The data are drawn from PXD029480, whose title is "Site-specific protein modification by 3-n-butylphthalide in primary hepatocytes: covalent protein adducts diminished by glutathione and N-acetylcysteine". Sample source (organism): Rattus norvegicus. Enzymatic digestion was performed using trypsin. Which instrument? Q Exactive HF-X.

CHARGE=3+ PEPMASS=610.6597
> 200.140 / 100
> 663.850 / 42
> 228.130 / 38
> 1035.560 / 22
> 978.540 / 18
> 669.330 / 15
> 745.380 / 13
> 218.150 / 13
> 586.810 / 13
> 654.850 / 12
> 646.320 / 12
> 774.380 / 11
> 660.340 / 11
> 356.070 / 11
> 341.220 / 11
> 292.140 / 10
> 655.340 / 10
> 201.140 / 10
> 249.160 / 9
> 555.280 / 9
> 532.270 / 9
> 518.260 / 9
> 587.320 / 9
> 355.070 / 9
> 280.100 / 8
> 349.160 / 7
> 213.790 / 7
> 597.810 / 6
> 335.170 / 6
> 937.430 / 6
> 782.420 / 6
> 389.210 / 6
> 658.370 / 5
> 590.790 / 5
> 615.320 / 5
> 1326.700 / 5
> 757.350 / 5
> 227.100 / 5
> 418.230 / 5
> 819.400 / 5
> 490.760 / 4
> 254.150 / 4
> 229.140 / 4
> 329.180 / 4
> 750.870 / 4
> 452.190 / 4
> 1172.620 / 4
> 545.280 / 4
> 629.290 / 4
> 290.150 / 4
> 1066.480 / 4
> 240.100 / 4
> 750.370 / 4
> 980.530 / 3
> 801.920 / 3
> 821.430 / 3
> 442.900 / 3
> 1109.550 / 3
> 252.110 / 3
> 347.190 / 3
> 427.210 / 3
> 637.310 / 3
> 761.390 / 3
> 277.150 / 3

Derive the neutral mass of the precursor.
1828.957 Da, obtained as 3 × (m/z − 1.00728).

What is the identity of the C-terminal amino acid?
Lysine, symbol K.

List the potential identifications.
NIIYPGHGPVIHNAEAK, 0.99

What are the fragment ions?
200.140 a2+
218.150 y2+
228.130 b2+
252.110 int HN
254.150 int GPV
292.140 int PGH
329.180 y3-H2O+
335.170 y6++
341.220 b3+
347.190 y3+
349.160 int PGHG
389.210 b7-H2O++
418.230 y4+
452.190 int HNAE
532.270 y5+
545.280 int PGHGPV
586.810 y11++
615.320 y12++
654.850 y13-H2O++
655.340 y13-NH3++
663.850 y13++
669.330 y6+
745.380 y14++
782.420 y7+
801.920 y15++
978.540 y9+
1035.560 y10+
1172.620 y11+
1326.700 y13+

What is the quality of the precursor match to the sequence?
Theoretical m/z 610.6601; mass error -0.6 ppm.